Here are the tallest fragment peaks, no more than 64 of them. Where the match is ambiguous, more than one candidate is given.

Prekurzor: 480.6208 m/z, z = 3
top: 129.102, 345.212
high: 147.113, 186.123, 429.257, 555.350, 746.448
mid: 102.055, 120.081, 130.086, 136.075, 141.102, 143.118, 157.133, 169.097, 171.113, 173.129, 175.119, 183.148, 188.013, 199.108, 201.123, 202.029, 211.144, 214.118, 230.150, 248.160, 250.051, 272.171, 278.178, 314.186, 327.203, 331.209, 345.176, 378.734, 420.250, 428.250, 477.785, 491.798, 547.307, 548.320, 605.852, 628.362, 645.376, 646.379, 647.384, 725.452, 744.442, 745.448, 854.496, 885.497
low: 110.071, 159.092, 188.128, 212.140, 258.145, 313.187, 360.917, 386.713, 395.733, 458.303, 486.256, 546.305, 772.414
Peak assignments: 147.113: y1 | 248.160: y2 | 345.212: y3 | 458.303: y4 | 555.350: y5 | 278.178: y5(2+) | 725.452: y7 | 854.496: y8 | 491.798: y9(2+) | 605.852: y11(2+) | 230.150: b2 | 345.176: b3 | 772.414: b7 | 386.713: b7(2+) | 885.497: b8 | 548.320: b10(2+) | 129.102: y1-H2O | 130.086: y1-NH3 | 327.203: y3-H2O | 212.140: b2-H2O | 428.250: internal-IKEG | 486.256: internal-DIKE | 102.055: Imm-E
Best match: TKDIKEGIPLPTK
Estimated probability: 99%
Molecular formula: C65H114N16O20
Intensity explained: 52%
Backbone bonds with an ion: 11 of 12
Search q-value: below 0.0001
Measured neutral mass: 1438.841 Da

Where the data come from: The study's record names Homo sapiens and Mus musculus. Proteolysis: trypsin. The measurements were made on Q Exactive.